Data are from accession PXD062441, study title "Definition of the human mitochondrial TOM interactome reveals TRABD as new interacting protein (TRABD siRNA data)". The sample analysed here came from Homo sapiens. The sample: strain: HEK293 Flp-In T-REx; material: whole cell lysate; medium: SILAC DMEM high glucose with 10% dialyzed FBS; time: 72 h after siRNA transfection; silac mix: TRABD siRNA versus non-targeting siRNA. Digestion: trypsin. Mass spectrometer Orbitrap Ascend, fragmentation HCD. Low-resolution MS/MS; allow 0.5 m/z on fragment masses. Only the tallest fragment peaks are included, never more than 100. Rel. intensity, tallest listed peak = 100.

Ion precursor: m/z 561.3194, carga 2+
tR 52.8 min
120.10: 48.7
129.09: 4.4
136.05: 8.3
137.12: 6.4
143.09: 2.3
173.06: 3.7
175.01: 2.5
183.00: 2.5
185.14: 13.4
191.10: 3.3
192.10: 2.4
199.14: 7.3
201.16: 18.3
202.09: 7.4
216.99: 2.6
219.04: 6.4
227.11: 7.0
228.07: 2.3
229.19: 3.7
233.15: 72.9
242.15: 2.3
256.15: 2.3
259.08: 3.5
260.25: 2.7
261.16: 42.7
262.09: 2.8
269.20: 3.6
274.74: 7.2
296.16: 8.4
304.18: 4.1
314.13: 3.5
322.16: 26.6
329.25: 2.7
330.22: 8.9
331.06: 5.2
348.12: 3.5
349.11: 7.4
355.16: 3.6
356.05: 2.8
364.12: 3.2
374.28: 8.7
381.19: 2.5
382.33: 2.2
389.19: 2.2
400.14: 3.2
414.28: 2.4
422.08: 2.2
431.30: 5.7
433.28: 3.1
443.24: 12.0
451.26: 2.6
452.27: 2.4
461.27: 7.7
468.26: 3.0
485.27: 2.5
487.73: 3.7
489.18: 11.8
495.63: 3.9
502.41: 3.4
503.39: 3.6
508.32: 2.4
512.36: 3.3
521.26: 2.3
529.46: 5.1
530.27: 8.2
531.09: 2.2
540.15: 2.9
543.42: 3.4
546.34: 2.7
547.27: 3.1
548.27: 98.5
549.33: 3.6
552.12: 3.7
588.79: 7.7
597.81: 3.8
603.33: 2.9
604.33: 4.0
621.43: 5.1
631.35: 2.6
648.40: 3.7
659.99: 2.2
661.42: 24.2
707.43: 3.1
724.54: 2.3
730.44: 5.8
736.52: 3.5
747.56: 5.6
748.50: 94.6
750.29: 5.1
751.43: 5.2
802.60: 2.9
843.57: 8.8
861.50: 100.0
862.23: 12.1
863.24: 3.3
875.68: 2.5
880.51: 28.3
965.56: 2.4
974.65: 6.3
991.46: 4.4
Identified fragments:
ion	m/z
y_1+	185.14
a_2+	233.15
b_2+	261.16
y_2-H2O+	304.18
y_2+	322.16
b_3+	374.28
b_4-H2O+	443.24
y_3+	451.26
b_4+	461.27
y_4-H2O+	530.27
y_4-H2O+ iso1	531.09
y_4+	548.27
y_4+ iso1	549.33
y_5+	661.42
y_6-H2O+	730.44
y_6+	748.50
y_7-H2O+	843.57
y_7+	861.50
y_8+	974.65
Sequence: FLLSLPEHR[Label:13C(6)15N(4)]
Confidence: confident
PTMs: a heavy SILAC label on R9; Calculated mass: 1120.6268 Da; Precursor error: -2.3 ppm; Intensity explained: 57%; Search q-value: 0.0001; Precursor neutral mass: 1120.624 Da; Order not shown by the fragments: none